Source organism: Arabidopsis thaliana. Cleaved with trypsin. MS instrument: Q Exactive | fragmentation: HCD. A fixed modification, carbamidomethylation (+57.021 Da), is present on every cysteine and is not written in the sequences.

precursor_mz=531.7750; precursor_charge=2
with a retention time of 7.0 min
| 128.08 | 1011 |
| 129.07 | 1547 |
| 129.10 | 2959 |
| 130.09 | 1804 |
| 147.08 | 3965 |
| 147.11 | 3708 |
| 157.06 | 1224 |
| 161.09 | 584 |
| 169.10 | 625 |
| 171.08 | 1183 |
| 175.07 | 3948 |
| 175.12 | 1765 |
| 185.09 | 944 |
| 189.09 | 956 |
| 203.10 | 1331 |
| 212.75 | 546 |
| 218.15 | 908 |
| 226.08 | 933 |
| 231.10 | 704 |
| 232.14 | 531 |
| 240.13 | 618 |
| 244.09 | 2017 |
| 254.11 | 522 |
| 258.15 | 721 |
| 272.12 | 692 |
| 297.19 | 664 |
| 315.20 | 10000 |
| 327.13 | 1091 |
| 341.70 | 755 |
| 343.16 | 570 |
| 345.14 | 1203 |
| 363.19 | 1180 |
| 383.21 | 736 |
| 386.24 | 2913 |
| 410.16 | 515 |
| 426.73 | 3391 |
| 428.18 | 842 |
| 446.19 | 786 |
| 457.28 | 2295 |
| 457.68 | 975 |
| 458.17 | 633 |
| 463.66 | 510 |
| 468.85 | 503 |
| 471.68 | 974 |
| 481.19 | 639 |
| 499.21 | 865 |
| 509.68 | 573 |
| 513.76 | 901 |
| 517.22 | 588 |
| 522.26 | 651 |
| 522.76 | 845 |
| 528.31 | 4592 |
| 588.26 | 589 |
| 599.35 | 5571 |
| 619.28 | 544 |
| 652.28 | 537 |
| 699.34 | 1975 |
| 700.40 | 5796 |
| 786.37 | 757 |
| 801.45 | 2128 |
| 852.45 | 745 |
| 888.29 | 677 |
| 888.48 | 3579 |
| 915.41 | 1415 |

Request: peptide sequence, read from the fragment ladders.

Precursor m/z 531.7750, charge 2+, neutral mass 1061.535 Da.

y series, C-terminal end first, starting from the mass of water plus a proton (19.018):
y1 147.11: +128.09 = K
y2 218.15: +71.04 = A
y3 315.20: +97.05 = P
y4 386.24: +71.04 = A
y5 457.28: +71.04 = A
y6 528.31: +71.03 = A
y7 599.35: +71.04 = A
y8 700.40: +101.05 = T
y9 801.45: +101.05 = T
y10 888.48: +87.03 = S
Final y -> MH+: 174.06 = perhaps S + S

What the steps support is [gap 174.06]STTAAAAPAK; they leave the rest open.

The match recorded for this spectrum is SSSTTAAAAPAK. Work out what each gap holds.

Gap 174.06 -> SS (174.064)
Its calculated mass is 1061.535 Da, and the precursor gives 1061.535.

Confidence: confident
Fragment assignments: 129.10 is y1-H2O; 130.09 is y1-NH3; 147.08 is a2; 147.11 is y1; 157.06 is b2-H2O; 161.09 is internal ST-CO; 169.10 is internal AP; 171.08 is internal ST-H2O; 175.07 is b2; 185.09 is internal TT-H2O; 189.09 is internal ST; 203.10 is internal TT; 218.15 is y2; 240.13 is internal AAP; 244.09 is b3-H2O; 297.19 is y3-H2O; 315.20 is y3; 341.70 is y8-H2O++; 345.14 is b4-H2O; 386.24 is y4; 446.19 is b5-H2O; 457.28 is y5; 517.22 is b6-H2O; 528.31 is y6; 588.26 is b7-H2O; 599.35 is y7; 700.40 is y8; 801.45 is y9; 888.48 is y10